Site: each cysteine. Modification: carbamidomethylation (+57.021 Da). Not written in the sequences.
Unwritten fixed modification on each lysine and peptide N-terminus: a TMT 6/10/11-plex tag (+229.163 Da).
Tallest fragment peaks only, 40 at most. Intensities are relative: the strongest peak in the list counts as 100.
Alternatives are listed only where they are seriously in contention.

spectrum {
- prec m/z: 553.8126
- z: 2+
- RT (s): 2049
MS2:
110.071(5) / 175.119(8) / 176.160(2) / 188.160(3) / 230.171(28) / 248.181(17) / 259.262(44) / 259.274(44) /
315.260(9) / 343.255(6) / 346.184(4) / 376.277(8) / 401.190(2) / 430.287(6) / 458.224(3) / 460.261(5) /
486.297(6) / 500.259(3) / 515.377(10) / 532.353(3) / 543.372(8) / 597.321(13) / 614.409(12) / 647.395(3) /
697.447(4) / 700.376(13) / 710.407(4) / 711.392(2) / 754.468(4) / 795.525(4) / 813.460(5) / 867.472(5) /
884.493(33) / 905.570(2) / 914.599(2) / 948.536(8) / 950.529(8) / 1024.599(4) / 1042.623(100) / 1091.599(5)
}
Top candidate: ISIAM[Oxidation]GNR
P(correct): 0.90
Other candidates: n/a
Mods: oxidation on M5 | Chemical formula: C43[13C]4H84N13[15N]O14S | Precursor mass error: -0.9 ppm | Explained intensity: 25% | Cleavages seen: 6 of 7 | Protein: Uncharacterized protein YdfG (ydfG, P96684) | Location: 136-143 | Taxon: Bacillus subtilis | Measured neutral mass: 1105.611 Da | Stretches of unproven order: G6-N7
Labelled peaks:
175.119  y1
230.171  intact tag
315.260  a1
343.255  b1
346.184  y3
430.287  b2
500.259  y5-CH4SO
515.377  a3
543.372  b3
614.409  b4
697.447  b5-CH4SO
700.376  y7-CH4SO
754.468  b6-CH4SO

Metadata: The sample material stems from Bacillus subtilis PY79. Sample details: strain: PY79; material: mature spores; extract: high pH reversed-phase peptide fraction; fraction: 6. Cleaved with trypsin. Instrument | Orbitrap Fusion.